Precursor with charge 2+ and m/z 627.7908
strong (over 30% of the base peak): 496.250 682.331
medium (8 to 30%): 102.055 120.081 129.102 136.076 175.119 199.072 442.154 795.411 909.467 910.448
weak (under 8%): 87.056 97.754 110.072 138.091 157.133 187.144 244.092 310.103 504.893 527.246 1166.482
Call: ESENIWGYTR, 0.99
Mods: none; Error: -0.5 ppm; Intensity explained: 72%; Bond coverage: 4 of 9; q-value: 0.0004; From protein: Outer membrane protein assembly factor BamB, contains PQQ-like beta-propeller repeat (SAMN05444388_10182, A0A1M6RVF6); Residues: 313-322; Stretches of unproven order: E1-N4, G7-T9
Peak annotations: y1+ at 175.119, y4+ at 496.250, y5+ at 682.331, y6+ at 795.411, b2-H2O+ at 199.072, b4-H2O+ at 442.154, a1+ at 102.055, EN internal at 244.092, imm(N) at 87.056, imm(Y) at 136.076

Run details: Species of origin: Flavobacterium johnsoniae. The study asks which PorP/SprF-like shuttle proteins recognize Type B C-terminal domains (CTDs) of type IX secretion substrates in Flavobacterium johnsoniae. Strains producing sfGFP fused to various CTDs, or periplasmic sfGFP as a control, were cross-linked and anti-GFP pull-downs were analysed by label-free quantitative proteomics, with three biological replicates each injected three times. Conditions of this sample: strain: CJ1827 (streptomycin-resistant derivative of ATCC 17061); material: cell lysate; medium: Casitone Yeast Extract (CYE); extract: anti-GFP co-immunoprecipitation after DSSO cross-linking. The protein sample was treated with trypsin for digestion. Data acquired on Q Exactive Plus. Fragment m/z values are singly charged equivalents where a charge could be assigned, and as recorded otherwise.